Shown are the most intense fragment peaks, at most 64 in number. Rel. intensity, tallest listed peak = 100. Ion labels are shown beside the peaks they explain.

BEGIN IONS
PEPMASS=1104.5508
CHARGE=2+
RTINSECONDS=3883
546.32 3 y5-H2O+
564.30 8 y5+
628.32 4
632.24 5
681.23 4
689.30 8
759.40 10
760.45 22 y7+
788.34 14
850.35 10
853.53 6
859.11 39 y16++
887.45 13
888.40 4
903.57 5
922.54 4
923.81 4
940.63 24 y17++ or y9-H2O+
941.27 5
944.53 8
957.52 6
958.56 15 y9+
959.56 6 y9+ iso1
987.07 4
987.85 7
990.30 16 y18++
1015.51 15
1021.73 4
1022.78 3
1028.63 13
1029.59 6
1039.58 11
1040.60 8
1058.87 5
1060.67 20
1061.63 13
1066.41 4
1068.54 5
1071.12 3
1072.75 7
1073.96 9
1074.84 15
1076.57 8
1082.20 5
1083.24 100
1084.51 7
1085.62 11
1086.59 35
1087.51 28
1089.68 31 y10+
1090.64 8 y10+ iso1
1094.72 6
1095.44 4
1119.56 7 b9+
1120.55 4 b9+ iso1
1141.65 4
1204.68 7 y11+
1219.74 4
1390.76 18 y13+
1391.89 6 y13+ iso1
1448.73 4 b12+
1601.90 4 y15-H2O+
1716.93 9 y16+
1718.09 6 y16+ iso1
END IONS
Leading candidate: [Carbamyl]-WVYPTKGEDMPTPVFVNGK
Confidence: 90%
Alternatives: n/a
Mods: carbamylation on the N-terminus | Calculated monoisotopic mass: 2207.0721 Da | Matched intensity: 33% | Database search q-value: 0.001 | Source protein: Pyrrolo-quinoline quinone repeat domain-containing protein (BAE27_10565, A0A1E7YL61) | Residues: 214-232 | Organism: Acidithiobacillus caldus | Neutral mass: 2207.087 Da

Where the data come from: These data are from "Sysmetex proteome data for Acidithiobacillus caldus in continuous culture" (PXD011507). The sample was taken from Acidithiobacillus caldus. Reference proteome of the acidophilic sulfur-oxidising bacterium Acidithiobacillus caldus grown axenically in continuous culture, part of a biomining project studying planktonic and biofilm cells of single and mixed acidophile cultures on chalcopyrite. Recorded for this sample: strain: DSM 8584; genome: GCF_000175575.2; setting: axenic continuous culture, 38 °C; medium: Mackintosh basal salt medium with 5 mM potassium tetrathionate, pH 2.0. The protease used was trypsin. The fragmentation method was CID, and the measurements were made on LTQ Orbitrap Elite. MS2 resolution: low (0.5 m/z tolerance).